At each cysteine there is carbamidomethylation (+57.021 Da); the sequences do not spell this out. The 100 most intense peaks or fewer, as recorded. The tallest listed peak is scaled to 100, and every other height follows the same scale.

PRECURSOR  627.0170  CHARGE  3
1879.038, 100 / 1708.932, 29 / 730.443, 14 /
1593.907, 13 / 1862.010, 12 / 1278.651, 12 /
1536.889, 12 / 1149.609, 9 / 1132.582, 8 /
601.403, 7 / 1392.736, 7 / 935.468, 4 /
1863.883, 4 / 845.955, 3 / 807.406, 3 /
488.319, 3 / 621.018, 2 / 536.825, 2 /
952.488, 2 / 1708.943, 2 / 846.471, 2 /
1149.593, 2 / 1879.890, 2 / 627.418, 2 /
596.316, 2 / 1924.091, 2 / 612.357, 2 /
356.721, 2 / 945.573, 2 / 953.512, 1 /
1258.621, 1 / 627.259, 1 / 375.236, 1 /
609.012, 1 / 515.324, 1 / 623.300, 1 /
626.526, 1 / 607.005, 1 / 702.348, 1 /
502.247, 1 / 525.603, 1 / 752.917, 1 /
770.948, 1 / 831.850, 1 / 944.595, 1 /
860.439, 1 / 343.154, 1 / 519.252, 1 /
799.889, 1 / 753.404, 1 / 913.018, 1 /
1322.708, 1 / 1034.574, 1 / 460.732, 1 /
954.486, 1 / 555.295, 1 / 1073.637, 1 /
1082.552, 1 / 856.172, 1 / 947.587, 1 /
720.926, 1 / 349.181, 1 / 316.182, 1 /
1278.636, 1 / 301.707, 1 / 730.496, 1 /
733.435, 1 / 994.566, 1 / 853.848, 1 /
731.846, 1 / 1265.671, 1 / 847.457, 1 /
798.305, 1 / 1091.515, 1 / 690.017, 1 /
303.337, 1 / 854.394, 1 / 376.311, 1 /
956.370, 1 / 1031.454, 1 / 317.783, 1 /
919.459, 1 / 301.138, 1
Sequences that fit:
1. GLDGPRPNQK(hib)EILSLR - fairly confident
Modified residues: hydroxyisobutyrylation on K10 | Chemical formula: C81H139N25O26 | Precursor error: -1.7 ppm | Intensity explained: 75% | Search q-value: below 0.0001
Ion assignments: y3 = 375.236 | y4 = 488.319 | y5 = 601.403 | y6 = 730.443 | y8(2+) = 536.825 | y12 = 1536.889 | y13 = 1593.907 | y14 = 1708.932 | b6 = 596.316 | b8 = 807.406 | b9 = 935.468 | b10 = 1149.609 | b11 = 1278.651 | b13(2+) = 752.917 | y6-18(2+) = 356.721 | y14-18(2+) = 845.955 | b10-17 = 1132.582 | precursor-18(3+) = 621.018 | precursor = 1879.038

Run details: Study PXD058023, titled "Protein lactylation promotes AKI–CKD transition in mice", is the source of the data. Sample organism: Mus musculus. The sample: material: kidney. Digested with trypsin. Which instrument? timsTOF Pro. Where isotope peaks gave a fragment's charge, it was converted to its singly charged m/z.